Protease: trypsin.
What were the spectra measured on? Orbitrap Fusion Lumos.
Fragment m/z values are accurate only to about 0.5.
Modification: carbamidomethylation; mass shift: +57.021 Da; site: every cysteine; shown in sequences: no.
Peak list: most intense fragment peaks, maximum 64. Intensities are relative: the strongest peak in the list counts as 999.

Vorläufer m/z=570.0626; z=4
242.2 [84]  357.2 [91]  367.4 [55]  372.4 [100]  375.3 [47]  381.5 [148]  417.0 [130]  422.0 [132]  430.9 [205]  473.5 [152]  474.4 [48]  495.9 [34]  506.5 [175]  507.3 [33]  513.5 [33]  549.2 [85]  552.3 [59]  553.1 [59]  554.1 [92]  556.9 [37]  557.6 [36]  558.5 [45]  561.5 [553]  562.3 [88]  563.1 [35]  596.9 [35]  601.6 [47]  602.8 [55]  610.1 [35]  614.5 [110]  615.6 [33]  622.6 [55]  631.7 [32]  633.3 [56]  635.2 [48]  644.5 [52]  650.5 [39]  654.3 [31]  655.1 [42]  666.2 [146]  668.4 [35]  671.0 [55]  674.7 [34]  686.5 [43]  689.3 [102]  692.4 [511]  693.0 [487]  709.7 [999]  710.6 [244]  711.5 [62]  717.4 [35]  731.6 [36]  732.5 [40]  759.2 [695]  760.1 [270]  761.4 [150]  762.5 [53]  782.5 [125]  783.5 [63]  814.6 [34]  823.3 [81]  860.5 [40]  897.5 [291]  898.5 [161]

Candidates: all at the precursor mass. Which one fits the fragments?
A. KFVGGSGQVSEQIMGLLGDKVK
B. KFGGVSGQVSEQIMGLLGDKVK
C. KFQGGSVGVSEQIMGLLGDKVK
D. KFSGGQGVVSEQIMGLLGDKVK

A. Matching b and y ions: 22 for A, 19 for B, 16 for C and 16 for D.

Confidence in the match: near certain
What each peak is:
m/z 601.6: y11++
m/z 666.2: y12++
m/z 709.7: y13++
m/z 473.5: y13+++
m/z 759.2: y14++
m/z 506.5: y14+++
m/z 823.3: y15++
m/z 549.2: y15+++
m/z 375.3: b3
m/z 633.3: b7
m/z 761.4: b8
m/z 381.5: b8++
m/z 860.5: b9
m/z 430.9: b9++
m/z 602.8: b12++
m/z 357.2: b3-H2O or y3-NH3
m/z 762.5: b8 isotope